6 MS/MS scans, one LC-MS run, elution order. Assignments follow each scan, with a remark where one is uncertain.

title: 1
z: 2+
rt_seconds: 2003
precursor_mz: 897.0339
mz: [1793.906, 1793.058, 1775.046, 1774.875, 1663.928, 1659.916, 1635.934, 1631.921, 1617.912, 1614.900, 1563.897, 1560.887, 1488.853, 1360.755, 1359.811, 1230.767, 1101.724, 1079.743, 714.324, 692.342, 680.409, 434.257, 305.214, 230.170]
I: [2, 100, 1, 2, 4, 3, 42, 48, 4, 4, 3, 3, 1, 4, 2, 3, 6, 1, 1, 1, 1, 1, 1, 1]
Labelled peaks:
305.214 whole tag
434.257 b1
680.409 y6²⁺
714.324 b3
1079.743 y4
1230.767 y5
1359.811 y6
1793.058 prec
What it could be:
1. [TMTpro]-EEEPVK[TMTpro]K[TMTpro] with a sodium ion in place of a proton (+21.982 Da); the site is not settled (confidence 40%)
2. anything else (confidence 60%)

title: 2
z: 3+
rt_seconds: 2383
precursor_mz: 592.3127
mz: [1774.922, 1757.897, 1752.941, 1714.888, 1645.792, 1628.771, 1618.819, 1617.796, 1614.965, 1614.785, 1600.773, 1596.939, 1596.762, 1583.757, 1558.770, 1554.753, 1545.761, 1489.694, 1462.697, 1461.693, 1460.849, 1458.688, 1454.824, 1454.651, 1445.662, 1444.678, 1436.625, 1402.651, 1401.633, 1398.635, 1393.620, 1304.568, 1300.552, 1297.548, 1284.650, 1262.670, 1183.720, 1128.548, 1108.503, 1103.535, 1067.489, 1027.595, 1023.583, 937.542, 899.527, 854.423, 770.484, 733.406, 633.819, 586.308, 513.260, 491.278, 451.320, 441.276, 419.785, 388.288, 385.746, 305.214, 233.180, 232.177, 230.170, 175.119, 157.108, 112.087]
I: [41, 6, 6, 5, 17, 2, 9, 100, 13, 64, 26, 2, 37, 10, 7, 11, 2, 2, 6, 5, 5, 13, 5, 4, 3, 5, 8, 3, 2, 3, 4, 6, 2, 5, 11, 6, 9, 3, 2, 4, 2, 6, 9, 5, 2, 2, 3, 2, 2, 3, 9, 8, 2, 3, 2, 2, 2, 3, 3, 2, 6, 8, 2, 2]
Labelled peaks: no assignments
What it could be: unidentified

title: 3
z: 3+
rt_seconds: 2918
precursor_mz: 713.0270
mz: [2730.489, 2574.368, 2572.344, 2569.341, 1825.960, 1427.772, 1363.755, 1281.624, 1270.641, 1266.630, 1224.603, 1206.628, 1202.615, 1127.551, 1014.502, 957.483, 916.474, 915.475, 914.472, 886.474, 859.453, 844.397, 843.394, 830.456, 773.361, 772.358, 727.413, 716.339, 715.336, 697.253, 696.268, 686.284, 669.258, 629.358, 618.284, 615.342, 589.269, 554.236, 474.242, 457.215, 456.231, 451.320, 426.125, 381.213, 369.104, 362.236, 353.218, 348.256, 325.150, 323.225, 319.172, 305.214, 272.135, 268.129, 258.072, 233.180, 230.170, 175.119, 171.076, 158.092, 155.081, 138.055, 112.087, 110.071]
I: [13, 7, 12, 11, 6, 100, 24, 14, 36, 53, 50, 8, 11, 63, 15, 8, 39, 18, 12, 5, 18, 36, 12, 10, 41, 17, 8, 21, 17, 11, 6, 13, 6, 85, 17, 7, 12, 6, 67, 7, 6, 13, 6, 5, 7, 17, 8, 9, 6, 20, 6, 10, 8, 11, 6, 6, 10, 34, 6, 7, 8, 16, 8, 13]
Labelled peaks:
112.087 Imm-R-NH3
158.092 y1-NH3
175.119 y1
305.214 whole tag
319.172 y3
362.236 b1
618.284 y6
629.358 b4
715.336 y7
772.358 y8
843.394 y9
886.474 a7
914.472 b7
What it could be:
1. [TMTpro]-GPP[Oxidation]GPMGPP[Oxidation]GLAGPP[Oxidation]GESGR (confidence 35%)
2. anything else (confidence 65%)

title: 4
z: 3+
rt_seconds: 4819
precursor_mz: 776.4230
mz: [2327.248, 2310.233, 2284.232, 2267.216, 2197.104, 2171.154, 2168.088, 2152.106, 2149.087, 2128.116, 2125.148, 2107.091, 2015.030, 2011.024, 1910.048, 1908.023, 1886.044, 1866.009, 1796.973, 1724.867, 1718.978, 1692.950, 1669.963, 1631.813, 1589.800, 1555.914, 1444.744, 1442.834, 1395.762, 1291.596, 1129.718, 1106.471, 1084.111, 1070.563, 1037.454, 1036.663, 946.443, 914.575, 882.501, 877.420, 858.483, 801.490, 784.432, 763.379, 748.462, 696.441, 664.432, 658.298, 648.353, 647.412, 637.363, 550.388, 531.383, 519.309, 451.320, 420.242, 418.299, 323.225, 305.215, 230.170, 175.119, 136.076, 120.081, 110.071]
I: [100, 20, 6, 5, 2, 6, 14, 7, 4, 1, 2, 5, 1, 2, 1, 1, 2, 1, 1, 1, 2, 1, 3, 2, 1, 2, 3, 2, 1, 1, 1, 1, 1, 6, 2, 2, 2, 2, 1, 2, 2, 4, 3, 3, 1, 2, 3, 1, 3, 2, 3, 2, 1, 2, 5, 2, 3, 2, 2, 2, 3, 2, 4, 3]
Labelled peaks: no assignments
What it could be: none found

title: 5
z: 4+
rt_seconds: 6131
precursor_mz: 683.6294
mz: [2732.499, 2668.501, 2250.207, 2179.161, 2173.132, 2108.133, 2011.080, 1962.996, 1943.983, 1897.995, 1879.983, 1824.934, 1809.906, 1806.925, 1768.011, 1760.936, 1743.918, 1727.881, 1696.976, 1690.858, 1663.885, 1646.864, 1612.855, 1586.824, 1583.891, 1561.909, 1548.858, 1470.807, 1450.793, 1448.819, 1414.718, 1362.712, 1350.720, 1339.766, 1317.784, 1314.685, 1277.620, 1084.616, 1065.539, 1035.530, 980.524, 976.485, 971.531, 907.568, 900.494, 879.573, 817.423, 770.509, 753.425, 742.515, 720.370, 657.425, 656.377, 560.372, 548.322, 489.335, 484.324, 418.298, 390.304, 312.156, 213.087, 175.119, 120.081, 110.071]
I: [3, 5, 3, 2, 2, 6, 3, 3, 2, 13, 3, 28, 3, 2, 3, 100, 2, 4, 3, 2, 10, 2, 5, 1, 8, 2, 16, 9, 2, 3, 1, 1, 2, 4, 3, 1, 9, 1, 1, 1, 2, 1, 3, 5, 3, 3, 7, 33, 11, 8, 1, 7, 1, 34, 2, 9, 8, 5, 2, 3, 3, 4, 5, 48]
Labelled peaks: no assignments
What it could be: no peptide assigned

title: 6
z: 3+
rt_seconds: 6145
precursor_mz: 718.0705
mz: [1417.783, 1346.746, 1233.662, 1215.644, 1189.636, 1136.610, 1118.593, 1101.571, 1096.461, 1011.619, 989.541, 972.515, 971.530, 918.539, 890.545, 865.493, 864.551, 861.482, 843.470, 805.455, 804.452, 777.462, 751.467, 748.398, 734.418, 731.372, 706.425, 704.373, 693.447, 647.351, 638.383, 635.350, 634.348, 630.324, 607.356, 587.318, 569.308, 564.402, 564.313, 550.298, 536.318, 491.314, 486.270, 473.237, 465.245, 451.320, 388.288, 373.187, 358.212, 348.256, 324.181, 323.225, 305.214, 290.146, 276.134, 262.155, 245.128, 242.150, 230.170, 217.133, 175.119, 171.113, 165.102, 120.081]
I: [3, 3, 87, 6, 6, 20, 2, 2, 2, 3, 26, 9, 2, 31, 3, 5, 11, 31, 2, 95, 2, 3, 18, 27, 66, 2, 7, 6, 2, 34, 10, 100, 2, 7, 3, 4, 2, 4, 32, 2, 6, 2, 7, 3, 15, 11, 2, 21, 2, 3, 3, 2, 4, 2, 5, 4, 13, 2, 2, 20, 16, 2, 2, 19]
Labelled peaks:
120.081 Imm-F
171.113 internal VA
175.119 y1
217.133 internal PF-CO
242.150 internal QL
245.128 internal PF
276.134 internal FQ
290.146 y2
305.214 whole tag
324.181 y5²⁺
358.212 internal LPF
373.187 internal PFQ
465.245 b1
473.237 internal PFLD
486.270 y8-H2O²⁺
536.318 a2
550.298 y4
564.313 b2
587.318 internal PFQLT
607.356 a3
630.324 y5-NH3
635.350 b3
647.351 y5
706.425 a4
731.372 y6-NH3
734.418 b4
748.398 y6
777.462 a5
805.455 b5
843.470 y7-H2O
861.482 y7
890.545 a6
918.539 b6
971.530 y8-H2O
972.515 y8-NH3
989.541 y8
1118.593 y9-H2O
1136.610 y9
1215.644 y10-H2O
1233.662 y10
1346.746 y11
1417.783 y12
What it could be:
1. [TMTpro]-C[Carbamidomethyl]VAVALPFQLTPFLDR with an M+1 precursor (confidence 99%)
PTMs: a TMTpro tag on the N-terminus and carbamidomethylation on C1
Explained intensity: 88%

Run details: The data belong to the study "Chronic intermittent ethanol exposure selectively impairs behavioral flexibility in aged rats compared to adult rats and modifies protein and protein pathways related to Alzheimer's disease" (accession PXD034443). Species of origin: Rattus norvegicus. Experimental condition: material: hippocampus; time: aged (70 weeks old at start); tmt mix: ethanol gavage and water gavage rats; fraction: 21. Proteolysis: trypsin. MS/MS acquired on Q Exactive HF.